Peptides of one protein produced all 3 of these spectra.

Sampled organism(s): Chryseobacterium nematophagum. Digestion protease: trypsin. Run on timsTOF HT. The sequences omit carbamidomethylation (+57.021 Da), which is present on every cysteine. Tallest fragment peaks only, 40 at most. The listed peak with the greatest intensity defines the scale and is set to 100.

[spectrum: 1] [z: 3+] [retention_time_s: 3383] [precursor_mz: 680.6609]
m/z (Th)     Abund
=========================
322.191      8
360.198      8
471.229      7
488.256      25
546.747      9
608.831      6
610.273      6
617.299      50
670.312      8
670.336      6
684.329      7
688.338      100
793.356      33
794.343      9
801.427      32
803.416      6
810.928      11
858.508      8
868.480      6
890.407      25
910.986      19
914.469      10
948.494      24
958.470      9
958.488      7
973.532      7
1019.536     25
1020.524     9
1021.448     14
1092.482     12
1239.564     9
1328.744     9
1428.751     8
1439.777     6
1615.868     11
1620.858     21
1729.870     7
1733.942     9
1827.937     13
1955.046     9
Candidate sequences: {"LLYECNPMAFLAEQAGGR": 0.99}
Fragment matches: 360.198: y4, 471.229: y5-NH3, 488.256: y5, 617.299: y6, 670.336: y7-H2O, 688.338: y7, 793.356: b6, 801.427: y8, 890.407: b7, 948.494: y9, 1019.536: y10, 1021.448: b8, 1092.482: b9, 1239.564: b10
Probable co-eluting peptide: AFSLYELELDQIKNDLK, charge 3, m/z 680.36; its peaks: 858.508: y7, 973.532: y8, 1328.744: y11, 1620.858: y13, 1733.942: y14

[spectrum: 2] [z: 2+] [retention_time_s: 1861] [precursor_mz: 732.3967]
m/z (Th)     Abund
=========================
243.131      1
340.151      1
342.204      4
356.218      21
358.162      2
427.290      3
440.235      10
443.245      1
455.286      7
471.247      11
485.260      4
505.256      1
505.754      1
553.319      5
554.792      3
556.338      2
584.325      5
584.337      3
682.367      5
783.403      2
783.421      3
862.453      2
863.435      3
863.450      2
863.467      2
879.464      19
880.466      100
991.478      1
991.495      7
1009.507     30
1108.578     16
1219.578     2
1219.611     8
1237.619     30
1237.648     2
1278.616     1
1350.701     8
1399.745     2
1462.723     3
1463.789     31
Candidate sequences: {"ILEVEPTELHQR": 0.99}
Fragment matches: 340.151: internal EVE-H2O, 342.204: internal LEV, 356.218: b3, 358.162: internal EVE, 427.290: a4, 440.235: y3, 455.286: b4, 471.247: internal LEVE, 505.256: y8++, 505.754: y8++ iso1, 553.319: y4, 554.792: y9++, 556.338: a5, 584.325: b5, 682.367: y5, 783.403: y6, 862.453: y7-H2O, 863.435: y7-NH3, 863.450: y7-H2O iso1, 880.466: y7, 991.495: y8-H2O, 1009.507: y8, 1108.578: y9, 1219.611: y10-H2O, 1237.619: y10, 1350.701: y11, 1463.789: precursor

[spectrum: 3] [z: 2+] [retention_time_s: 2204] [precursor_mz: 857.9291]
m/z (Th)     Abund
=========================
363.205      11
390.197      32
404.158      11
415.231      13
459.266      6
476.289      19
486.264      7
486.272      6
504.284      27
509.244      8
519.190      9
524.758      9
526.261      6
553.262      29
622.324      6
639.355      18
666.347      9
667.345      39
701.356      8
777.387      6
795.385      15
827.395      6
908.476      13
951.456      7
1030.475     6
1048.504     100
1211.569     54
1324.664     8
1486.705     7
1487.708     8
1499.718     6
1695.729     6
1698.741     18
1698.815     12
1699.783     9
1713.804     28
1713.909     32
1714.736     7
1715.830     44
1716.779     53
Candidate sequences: {"GGIYIYPSYSQAPNGK": 0.99}
Fragment matches: 415.231: y4, 476.289: a5, 486.264: y5, 486.272: b5-H2O, 504.284: b5, 524.758: y10++, 667.345: b6, 701.356: y7, 951.456: y9, 1048.504: y10, 1211.569: y11, 1324.664: y12, 1487.708: y13

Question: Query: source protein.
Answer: Fructose-1,6-bisphosphatase class 1 (fbp, A0A3M7TEX9).

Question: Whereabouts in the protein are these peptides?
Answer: GGIYIYPSYSQAPNGK (260-275), LLYECNPMAFLAEQAGGR (278-295), ILEVEPTELHQR (303-314).

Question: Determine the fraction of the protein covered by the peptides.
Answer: The coverage comes to 46 of 338 residues, or 14%.